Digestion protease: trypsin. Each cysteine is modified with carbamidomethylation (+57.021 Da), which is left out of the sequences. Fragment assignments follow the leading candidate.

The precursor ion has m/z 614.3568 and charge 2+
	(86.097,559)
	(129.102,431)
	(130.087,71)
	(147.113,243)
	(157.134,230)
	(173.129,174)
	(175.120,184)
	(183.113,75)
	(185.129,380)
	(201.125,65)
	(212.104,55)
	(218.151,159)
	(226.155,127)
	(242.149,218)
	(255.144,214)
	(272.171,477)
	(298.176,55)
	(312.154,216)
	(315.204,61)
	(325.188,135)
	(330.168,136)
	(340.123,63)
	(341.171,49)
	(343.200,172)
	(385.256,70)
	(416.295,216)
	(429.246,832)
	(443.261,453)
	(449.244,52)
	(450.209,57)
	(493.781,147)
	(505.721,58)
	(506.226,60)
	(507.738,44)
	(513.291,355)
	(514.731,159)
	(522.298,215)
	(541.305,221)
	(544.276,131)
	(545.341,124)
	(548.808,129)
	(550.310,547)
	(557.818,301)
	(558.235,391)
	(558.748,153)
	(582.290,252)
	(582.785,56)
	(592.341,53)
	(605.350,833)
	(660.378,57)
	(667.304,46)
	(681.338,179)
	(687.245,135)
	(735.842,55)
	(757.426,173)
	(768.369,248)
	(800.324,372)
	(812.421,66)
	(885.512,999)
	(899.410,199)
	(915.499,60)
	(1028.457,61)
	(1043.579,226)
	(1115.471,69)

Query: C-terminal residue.
Lysine, symbol K.

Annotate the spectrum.
147.113: y1+, 416.295: y3+, 545.341: y4+, 660.378: y5+, 885.512: y7+, 443.261: y7++, 493.781: y8++, 1043.579: y9+, 522.298: y9++, 557.818: y10++, 185.129: b2+, 242.149: b3+, 343.200: b4+, 812.421: b8+, 541.305: b10++, 129.102: y1-H2O+, 130.087: y1-NH3+, 513.291: y9-H2O++, 548.808: y10-H2O++, 325.188: b4-H2O+, 157.134: a2+, 315.204: a4+, 605.350: precursor-H2O++, 226.155: int PK, 86.097: Imm-L/I

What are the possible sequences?
1) IAGTPKDEIRK [very high]

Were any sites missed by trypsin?
2 skipped, after K6 and R10.

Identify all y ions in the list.
y1, y3, y4, y5, y7, y8, y9 and y10.

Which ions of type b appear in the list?
b2, b3, b4, b8 and b10.